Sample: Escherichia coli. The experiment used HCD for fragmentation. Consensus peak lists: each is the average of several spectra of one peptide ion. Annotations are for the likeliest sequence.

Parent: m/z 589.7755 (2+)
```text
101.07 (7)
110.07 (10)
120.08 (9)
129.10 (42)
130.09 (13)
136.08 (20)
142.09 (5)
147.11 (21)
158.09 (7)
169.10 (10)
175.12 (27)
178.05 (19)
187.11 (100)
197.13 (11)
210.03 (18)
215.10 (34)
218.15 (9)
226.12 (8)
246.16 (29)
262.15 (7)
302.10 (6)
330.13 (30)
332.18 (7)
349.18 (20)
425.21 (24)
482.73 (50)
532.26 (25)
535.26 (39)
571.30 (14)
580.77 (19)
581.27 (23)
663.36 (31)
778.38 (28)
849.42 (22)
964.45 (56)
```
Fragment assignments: 175.12 (y1+ +R), 262.15 (y2+ +S), 349.18 (y3+ +S), 535.26 (y4+ +W), 663.36 (y5+ +K), 332.18 (y5++), 778.38 (y6+ +D), 849.42 (y7+ +A), 425.21 (y7++), 964.45 (y8+ +D), 482.73 (y8++), 532.26 (y9++ +V), 215.10 (b2+ +DV), 330.13 (b3+ +D), 158.09 (y1-NH3+), 187.11 (a2+), 580.77 (prec-H2O++), 302.10 (int(DAD)), 581.27 (prec-H2O++ iso1)
Leading candidate: DVDADKWSSR
Posterior probability: 0.99
Mods: none; Molecular formula: C49H75N15O19; Theoretical neutral mass: 1177.5364 Da; Matched intensity: 69%; Bonds covered: 9 of 9; Stretches of unproven order: none